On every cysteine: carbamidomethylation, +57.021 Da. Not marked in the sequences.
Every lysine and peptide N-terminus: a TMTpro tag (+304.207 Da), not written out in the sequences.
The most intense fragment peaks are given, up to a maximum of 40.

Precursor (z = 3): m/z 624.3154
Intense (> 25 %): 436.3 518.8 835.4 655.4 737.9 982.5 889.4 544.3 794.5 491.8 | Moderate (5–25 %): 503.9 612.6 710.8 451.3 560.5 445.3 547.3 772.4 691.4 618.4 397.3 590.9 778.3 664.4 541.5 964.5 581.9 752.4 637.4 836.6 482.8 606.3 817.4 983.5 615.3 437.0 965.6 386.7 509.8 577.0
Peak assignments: 397.3 y3 | 544.3 y4 | 691.4 y5 | 835.4 y7 | 982.5 y8 | 491.8 y8 2+ | 541.5 y9 2+ | 606.3 b3 | 889.4 b6 | 518.8 b7 2+ | 547.3 b8 2+ | 590.9 b9 2+ | 664.4 b10 2+ | 737.9 b11 2+ | 794.5 b12 2+ | 817.4 y7-H2O | 964.5 y8-H2O | 482.8 y8-H2O 2+ | 772.4 b5-H2O | 509.8 b7-H2O 2+ | 581.9 b9-H2O 2+ | 655.4 b10-H2O 2+ | 618.4 parent-H2O 3+ | 836.6 y7 13C | 965.6 y8-H2O 13C | 983.5 y8 13C
Peptide call: EDGPSVFGSFFLQH (prob. 99%)
Mods: only the fixed ones
Theoretical neutral mass: 1869.9222 Da
Precursor mass error: +1.2 ppm
Cleavages seen: 9 of 13
Measured neutral mass: 1869.924 Da
Specificity: one end was not made by the enzyme

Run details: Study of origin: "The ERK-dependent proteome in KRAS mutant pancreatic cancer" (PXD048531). The biological material was derived from Homo sapiens. Experimental condition: material: cultured cells; health: pancreatic ductal adenocarcinoma (KRAS mutant); extract: total peptides (global proteome); multiplexed conditions: SCH772984 1 uM vs vehicle (DMSO), 1 h and 24 h; fraction: 8. Protease used: trypsin. Setup: Orbitrap Fusion Lumos, CID. Fragment masses are of low resolution, good to about 0.5 m/z.